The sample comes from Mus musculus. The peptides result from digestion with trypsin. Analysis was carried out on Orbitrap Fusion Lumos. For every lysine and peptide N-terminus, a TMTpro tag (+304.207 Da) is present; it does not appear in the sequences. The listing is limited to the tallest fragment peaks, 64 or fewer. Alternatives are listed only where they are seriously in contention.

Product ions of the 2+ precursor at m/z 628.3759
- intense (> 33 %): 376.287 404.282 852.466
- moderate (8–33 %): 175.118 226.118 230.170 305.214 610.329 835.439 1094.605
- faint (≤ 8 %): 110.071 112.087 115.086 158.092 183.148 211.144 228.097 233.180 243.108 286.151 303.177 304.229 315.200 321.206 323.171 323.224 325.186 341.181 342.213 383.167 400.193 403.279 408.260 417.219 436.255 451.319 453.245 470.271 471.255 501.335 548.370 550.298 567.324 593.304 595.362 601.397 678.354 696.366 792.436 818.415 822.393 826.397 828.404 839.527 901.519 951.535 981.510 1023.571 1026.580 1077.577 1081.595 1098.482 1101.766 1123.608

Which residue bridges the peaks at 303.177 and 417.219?
Delta = 114.042; match: asparagine (N) (residue mass 114.043).

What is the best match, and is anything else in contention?
VPQPLNQR - probable

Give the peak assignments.
- y7, 852.466
- b1, 404.282
- a1, 376.287
- tag ion, 305.214
- y5-NH3, 610.329
- y1, 175.118
- y7-NH3, 835.439
- int. PQ, 226.118
- int. PLN, 325.186
- y3-NH3, 400.193
- int. PQPLN, 550.298
- y2, 303.177
- int. QPLN, 453.245
- int. PQPLNQ, 678.354
- a3, 601.397
- int. NQ, 243.108
- int. PQPL, 436.255
- y3, 417.219
- y1-NH3, 158.092
- int. PL-CO, 183.148
- b5, 839.527
- y2-NH3, 286.151
- int. PL, 211.144
- int. PQP, 323.171
- imm. R-NH3, 112.087
- b2, 501.335

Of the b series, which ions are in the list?
b1, b2 and b5.

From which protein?
Carbonic anhydrase 14 (Ca14, Q9WVT6), residues 265 to 272.

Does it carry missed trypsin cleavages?
It has none.

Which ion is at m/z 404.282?
The signal at m/z 404.282 is annotated b1: the first residue (V), charge 1+.